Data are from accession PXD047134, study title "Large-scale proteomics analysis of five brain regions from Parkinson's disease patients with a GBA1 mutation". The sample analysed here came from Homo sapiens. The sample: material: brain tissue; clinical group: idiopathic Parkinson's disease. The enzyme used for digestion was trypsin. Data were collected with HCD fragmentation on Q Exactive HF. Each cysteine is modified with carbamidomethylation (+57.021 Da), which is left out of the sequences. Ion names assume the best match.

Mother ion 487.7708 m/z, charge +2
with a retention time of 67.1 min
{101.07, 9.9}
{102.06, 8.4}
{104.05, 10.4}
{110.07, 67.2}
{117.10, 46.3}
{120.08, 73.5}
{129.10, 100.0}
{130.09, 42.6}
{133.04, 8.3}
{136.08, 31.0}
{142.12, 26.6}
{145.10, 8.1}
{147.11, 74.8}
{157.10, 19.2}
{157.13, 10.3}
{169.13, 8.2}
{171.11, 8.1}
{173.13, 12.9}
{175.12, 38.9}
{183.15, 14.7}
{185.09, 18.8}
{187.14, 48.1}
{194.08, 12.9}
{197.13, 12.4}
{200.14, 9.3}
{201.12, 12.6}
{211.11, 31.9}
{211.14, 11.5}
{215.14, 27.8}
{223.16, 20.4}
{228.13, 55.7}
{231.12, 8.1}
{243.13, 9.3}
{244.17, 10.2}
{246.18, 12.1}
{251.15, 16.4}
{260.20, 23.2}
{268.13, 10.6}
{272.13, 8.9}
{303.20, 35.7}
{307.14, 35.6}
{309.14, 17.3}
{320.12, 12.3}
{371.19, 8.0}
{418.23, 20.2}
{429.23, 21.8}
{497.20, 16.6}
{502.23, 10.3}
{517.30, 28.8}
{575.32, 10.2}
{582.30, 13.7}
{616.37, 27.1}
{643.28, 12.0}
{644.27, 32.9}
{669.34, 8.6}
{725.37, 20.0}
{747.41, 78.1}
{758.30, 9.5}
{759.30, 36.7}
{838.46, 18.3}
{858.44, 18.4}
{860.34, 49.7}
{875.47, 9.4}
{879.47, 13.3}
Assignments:
147.11 y1+ +K
246.18 y2+ +V
303.20 y3+ +G
418.23 y4+ +D
517.30 y5+ +V
616.37 y6+ +V
747.41 y7+ +M
875.47 y8+ +Q
228.13 b2+ +VQ
129.10 y1-H2O+
130.09 y1-NH3+
858.44 y8-NH3+
429.23 y8-H2O++
211.11 b2-NH3+
200.14 a2+
272.13 VDG internal
101.07 immonium Q
104.05 immonium M
Best match: VQMVVDGVK (0.99)
Mass error: +0.4 ppm
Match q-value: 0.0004
Protein match: Creatine kinase B-type (CKB, P12277)
Protein's organism: Homo sapiens
Termini: one end was not made by the enzyme
Stretches of unproven order: none